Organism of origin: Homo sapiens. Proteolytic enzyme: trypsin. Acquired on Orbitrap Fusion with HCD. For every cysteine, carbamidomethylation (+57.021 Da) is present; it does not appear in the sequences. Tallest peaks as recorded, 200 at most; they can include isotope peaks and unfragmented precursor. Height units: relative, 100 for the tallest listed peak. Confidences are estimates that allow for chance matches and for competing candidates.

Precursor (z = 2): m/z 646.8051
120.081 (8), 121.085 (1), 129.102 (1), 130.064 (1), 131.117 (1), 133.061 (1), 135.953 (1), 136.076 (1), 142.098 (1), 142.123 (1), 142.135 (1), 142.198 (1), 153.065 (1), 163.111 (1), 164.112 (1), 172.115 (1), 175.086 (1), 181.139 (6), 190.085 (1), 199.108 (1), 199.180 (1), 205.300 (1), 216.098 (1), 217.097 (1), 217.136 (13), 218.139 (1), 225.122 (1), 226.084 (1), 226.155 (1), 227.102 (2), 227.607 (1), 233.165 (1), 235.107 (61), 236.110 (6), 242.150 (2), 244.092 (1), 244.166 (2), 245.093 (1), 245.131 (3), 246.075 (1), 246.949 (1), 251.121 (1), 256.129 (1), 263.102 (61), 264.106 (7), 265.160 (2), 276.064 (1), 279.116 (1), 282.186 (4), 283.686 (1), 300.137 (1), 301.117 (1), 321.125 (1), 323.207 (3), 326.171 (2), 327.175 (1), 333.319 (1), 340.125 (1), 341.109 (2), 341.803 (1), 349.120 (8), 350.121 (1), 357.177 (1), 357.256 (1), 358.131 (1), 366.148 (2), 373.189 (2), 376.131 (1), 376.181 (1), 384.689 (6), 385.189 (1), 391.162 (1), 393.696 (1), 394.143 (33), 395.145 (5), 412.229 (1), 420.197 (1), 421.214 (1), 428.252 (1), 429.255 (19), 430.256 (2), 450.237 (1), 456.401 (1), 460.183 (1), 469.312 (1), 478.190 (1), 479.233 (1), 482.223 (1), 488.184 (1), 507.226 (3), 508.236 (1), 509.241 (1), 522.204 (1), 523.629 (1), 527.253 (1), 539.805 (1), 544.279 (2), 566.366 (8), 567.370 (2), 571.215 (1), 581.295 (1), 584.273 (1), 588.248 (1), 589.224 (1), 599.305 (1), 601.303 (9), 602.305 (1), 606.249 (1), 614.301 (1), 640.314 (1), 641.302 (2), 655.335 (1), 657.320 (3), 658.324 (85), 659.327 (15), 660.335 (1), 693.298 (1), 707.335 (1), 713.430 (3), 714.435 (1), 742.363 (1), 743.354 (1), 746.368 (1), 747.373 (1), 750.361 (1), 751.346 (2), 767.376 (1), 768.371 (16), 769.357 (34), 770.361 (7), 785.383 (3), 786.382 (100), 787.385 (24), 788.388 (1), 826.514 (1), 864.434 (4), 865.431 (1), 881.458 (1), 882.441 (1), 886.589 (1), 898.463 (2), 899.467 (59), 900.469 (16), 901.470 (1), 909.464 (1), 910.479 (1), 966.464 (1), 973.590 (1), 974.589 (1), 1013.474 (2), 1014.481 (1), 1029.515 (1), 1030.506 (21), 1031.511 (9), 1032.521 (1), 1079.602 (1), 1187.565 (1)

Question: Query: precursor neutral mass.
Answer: The m/z less the proton mass (1.00728), all multiplied by 2, is 1291.596 Da.

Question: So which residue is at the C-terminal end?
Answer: R (arginine).

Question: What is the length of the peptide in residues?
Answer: 11 residues.

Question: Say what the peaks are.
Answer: [(181.139, "y(1)"), (282.186, "y(2)"), (429.255, "y(3)"), (544.279, "y(4)"), (601.303, "y(5)"), (658.324, "y(6)"), (786.382, "y(7)"), (393.696, "y(7)++"), (899.467, "y(8)"), (450.237, "y(8)++"), (1030.506, "y(9)"), (263.102, "b(2)"), (394.143, "b(3)"), (507.226, "b(4)"), (164.112, "y(1)-NH3"), (265.160, "y(2)-NH3"), (412.229, "y(3)-NH3"), (527.253, "y(4)-NH3"), (584.273, "y(5)-NH3"), (640.314, "y(6)-H2O"), (641.302, "y(6)-NH3"), (768.371, "y(7)-H2O"), (769.357, "y(7)-NH3"), (384.689, "y(7)-H2O++"), (881.458, "y(8)-H2O"), (882.441, "y(8)-NH3"), (1013.474, "y(9)-NH3"), (376.131, "b(3)-H2O"), (235.107, "a(2)"), (366.148, "a(3)"), (479.233, "a(4)"), (217.136, "MI-CO internal"), (242.150, "IQ internal"), (245.131, "MI internal"), (251.121, "FM-CO internal"), (279.116, "FM internal"), (373.189, "MIQ internal"), (120.081, "Imm-F"), (121.085, "Imm-F isotope"), (218.139, "MI-CO internal isotope"), (236.110, "a(2) isotope"), (264.106, "b(2) isotope"), (385.189, "y(7)-H2O++ isotope"), (395.145, "b(3) isotope"), (430.256, "y(3) isotope"), (602.305, "y(5) isotope"), (659.327, "y(6) isotope"), (660.335, "y(6) 2nd isotope"), (770.361, "y(7)-NH3 isotope"), (787.385, "y(7) isotope"), (788.388, "y(7) 2nd isotope"), (900.469, "y(8) isotope"), (901.470, "y(8) 2nd isotope"), (1014.481, "y(9)-NH3 isotope"), (1031.511, "y(9) isotope"), (1032.521, "y(9) 2nd isotope")]

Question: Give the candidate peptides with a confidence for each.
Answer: DFMIQGGDFTR(+6), probability 99%

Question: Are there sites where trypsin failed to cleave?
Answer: It has none.

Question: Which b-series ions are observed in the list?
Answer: b2, b3 and b4.

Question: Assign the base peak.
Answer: m/z 786.382 is labelled y(7), which refers to the last 7 residues (QGGDFTR), charge 1+.